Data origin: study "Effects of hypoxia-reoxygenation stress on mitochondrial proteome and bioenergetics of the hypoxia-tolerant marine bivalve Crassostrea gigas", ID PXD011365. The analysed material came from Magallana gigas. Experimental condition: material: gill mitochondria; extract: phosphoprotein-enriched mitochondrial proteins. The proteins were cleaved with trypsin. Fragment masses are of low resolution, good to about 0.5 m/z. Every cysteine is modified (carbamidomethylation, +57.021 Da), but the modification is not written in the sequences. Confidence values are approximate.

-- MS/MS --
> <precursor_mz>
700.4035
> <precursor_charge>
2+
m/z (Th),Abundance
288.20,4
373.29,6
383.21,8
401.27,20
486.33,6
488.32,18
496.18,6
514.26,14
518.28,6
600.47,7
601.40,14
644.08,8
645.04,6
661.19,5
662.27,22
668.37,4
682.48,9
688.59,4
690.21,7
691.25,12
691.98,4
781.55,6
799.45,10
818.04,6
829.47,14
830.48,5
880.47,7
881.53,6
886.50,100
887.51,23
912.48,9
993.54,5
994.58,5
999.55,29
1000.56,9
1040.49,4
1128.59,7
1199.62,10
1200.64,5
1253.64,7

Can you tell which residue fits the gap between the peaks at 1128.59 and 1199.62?
The spacing comes out at 71.03. That corresponds to alanine (A), residue mass 71.04.

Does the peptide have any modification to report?
No modification to report.

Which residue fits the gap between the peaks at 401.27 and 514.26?
Gap of 112.99 observed, consistent with residue mass 113.08 for leucine or isoleucine (L/I).

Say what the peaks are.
[(373.29, "y3+"), (383.21, "b4-H2O+"), (401.27, "b4+"), (486.33, "a5+"), (488.32, "y4+"), (496.18, "b5-H2O+"), (514.26, "b5+"), (600.47, "y11++"), (601.40, "y5+"), (644.08, "y12++"), (691.25, "p-H2O++"), (799.45, "b8+"), (829.47, "y7+"), (830.48, "y7+ isotope"), (886.50, "y8+"), (887.51, "y8+ isotope"), (912.48, "b9+"), (999.55, "y9+"), (1000.56, "y9+ isotope"), (1128.59, "y10+"), (1199.62, "y11+"), (1200.64, "y11+ isotope"), (1253.64, "b12+")]

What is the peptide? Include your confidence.
ISAEIGEVIDLLK
Certainty: almost certain
Also possible: none close

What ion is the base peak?
At m/z 886.50: y8+, corresponding to the last 8 residues (GEVIDLLK), charge 1+.

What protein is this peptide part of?
Caffeoyl-CoA O-methyltransferase (A0A8W8I1H6), residues 32 to 44.

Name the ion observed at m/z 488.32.
m/z 488.32 represents y4+, namely the last 4 residues (DLLK), charge 1+.